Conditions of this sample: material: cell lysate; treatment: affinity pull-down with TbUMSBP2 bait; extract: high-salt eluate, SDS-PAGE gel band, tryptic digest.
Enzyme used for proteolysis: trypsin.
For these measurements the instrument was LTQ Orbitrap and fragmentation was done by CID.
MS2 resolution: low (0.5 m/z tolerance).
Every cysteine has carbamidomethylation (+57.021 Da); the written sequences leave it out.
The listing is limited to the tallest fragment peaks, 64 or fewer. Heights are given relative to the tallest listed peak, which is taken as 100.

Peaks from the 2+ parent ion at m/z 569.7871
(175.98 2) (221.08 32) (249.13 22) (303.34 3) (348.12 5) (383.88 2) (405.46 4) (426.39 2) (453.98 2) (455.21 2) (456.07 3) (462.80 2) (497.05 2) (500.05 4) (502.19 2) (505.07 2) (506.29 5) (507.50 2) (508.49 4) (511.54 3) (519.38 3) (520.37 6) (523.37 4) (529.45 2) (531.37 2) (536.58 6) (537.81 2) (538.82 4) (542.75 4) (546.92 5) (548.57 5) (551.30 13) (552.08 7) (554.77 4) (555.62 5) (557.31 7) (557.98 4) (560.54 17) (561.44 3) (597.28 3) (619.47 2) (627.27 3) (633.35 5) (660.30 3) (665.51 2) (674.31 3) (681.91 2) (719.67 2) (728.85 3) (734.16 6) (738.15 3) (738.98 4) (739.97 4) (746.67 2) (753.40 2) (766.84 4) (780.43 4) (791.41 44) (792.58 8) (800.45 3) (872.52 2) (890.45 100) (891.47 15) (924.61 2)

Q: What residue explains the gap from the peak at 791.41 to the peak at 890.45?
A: The separation is 99.04, consistent with valine (V) at residue mass 99.07.

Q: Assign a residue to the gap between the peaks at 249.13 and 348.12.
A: Difference 98.99, in line with valine (V) (residue mass 99.07).

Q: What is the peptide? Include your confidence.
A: {"TFVGDITEEK": "99%"}

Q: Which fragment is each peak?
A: 221.08 [a2] | 249.13 [b2] | 348.12 [b3] | 502.19 [b5-H2O] | 506.29 [y4] | 520.37 [b5] | 560.54 [parent-H2O^2+] | 633.35 [b6] | 791.41 [y7] | 792.58 [y7 isotope] | 872.52 [y8-H2O] | 890.45 [y8] | 891.47 [y8 isotope]

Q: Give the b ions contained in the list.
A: b2, b3, b5 and b6.

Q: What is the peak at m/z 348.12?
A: Peak at m/z 348.12, assigned b3: the first 3 residues (TFV), charge 1+.

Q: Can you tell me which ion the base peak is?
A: m/z 890.45 is assigned as y8, that is, the last 8 residues (VGDITEEK), charge 1+.